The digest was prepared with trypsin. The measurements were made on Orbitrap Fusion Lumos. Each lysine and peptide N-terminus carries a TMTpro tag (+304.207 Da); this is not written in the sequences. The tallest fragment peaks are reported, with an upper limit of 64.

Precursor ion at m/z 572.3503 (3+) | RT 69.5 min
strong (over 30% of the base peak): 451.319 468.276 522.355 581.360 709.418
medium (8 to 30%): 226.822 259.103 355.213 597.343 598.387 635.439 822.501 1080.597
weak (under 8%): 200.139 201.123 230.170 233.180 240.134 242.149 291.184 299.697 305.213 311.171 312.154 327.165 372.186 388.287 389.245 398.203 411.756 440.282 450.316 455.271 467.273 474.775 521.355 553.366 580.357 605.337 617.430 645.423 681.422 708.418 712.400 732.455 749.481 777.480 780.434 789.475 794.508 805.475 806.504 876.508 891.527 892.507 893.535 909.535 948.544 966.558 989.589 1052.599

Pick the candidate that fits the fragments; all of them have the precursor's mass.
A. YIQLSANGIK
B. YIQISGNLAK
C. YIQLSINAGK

B: YIQISGNLAK.

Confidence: 0.99
Peak assignments:
y_1 +K: 451.319
y_2 +A: 522.355
y_3 +L: 635.439
y_4 +N: 749.481
y_5 +G: 806.504
y_6 +S: 893.535
b_1 +Y: 468.276
b_2 +I: 581.360
b_3 +Q: 709.418
b_4 +I: 822.501
b_5 +S: 909.535
b_6 +G: 966.558
b_7 +N: 1080.597
y_3-18: 617.430
y_4-17: 732.455
y_5-17: 789.475
y_6-17: 876.508
y_7-17: 989.589
b_4-17: 805.475
b_5-18: 891.527
b_5-17: 892.507
b_6-18: 948.544
a_1: 440.282
a_2: 553.366
a_3: 681.422
a_4: 794.508
a_7: 1052.599
internal IS: 201.123
internal IQ: 242.149
internal SGN: 259.103
internal ISGN: 372.186
tag ion: 305.213